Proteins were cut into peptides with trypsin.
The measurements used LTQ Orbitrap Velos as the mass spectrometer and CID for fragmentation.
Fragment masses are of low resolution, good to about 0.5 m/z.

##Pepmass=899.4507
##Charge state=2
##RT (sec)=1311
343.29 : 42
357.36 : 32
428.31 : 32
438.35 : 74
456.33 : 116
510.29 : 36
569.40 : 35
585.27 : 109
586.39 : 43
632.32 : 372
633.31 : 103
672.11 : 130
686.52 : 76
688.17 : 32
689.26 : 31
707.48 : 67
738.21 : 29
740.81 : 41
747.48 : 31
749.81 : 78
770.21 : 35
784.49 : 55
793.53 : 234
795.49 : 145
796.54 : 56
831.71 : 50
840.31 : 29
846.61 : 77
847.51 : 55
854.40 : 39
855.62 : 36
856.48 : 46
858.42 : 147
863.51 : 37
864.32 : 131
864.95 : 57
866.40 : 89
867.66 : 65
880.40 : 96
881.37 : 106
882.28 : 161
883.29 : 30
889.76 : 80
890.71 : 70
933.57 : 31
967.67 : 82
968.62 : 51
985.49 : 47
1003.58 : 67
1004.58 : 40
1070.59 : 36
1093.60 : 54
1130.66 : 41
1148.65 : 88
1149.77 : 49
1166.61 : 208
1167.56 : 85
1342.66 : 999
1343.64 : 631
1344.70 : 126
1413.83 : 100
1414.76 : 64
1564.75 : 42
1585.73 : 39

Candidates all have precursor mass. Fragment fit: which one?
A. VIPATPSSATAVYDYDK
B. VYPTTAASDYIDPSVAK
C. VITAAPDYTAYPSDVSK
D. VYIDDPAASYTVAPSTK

The answer is VITAAPDYTAYPSDVSK, option C. The b and y ions that match come to 2 for A, 1 for B, 16 for C and 1 for D.

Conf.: confident, 99%
Peak assignments:
a4: 357.36
a5: 428.31
b5-H2O: 438.35
b5: 456.33
y6: 632.32
y6 iso1: 633.31
y12++: 672.11
y13++: 707.48
y15++: 793.53
y7: 795.49
y7 iso1: 796.54
y8: 866.40
y9: 967.67
y9 iso1: 968.62
b10-H2O: 985.49
b10: 1003.58
b10 iso1: 1004.58
y10: 1130.66
b11-H2O: 1148.65
b11-H2O iso1: 1149.77
b11: 1166.61
b11 iso1: 1167.56
y12: 1342.66
y12 iso1: 1343.64
y13: 1413.83
y13 iso1: 1414.76
b15: 1564.75
y15: 1585.73